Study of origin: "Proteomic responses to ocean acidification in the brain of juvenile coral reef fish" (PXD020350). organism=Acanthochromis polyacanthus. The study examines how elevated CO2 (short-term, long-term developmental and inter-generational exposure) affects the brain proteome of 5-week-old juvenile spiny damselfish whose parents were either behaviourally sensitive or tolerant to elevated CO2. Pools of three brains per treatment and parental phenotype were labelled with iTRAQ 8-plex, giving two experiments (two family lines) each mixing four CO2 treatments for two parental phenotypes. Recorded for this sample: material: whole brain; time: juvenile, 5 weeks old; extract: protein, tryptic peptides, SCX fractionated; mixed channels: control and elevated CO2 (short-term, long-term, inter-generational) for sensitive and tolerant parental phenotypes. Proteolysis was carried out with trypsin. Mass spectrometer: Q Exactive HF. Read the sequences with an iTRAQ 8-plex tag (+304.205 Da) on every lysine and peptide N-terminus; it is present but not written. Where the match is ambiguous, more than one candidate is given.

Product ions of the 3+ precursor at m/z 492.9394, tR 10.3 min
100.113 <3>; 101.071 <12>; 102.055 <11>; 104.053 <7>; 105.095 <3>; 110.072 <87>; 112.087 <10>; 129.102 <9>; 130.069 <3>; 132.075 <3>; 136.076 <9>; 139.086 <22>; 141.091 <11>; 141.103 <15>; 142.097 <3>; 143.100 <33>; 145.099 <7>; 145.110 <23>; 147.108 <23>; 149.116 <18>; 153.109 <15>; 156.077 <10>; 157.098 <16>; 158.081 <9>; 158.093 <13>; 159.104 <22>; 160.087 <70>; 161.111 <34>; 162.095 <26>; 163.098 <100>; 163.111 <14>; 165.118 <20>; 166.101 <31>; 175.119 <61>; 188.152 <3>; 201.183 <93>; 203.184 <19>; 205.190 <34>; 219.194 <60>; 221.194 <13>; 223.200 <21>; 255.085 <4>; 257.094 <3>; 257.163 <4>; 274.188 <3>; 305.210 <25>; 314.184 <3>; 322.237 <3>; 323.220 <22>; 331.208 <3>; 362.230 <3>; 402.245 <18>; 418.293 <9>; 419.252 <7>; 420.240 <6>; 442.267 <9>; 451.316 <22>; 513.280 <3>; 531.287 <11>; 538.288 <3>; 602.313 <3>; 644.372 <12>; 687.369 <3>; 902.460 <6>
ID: NREELEAGVR (probable)
Modifications: only the fixed ones
Share of listed intensity explained: 17%
Cleavages seen: 8 of 9
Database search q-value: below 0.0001
Species: Acanthochromis polyacanthus
Observed mass: 1475.796 Da
Residues whose order the peaks leave open: none
Fragment ions: y1 at 175.119, y2 at 274.188, y3 at 331.208, y4 at 402.245, y5 at 531.287, y6 at 644.372, y8 at 902.460, b1 at 419.252, b6++ at 538.288, b8++ at 602.313, y1-NH3 at 158.093, y2-NH3 at 257.163, y3-NH3 at 314.184, y5-H2O at 513.280, b3-NH3 at 687.369, E immonium at 102.055, R-NH3 immonium at 112.087, cleaved tag at 305.210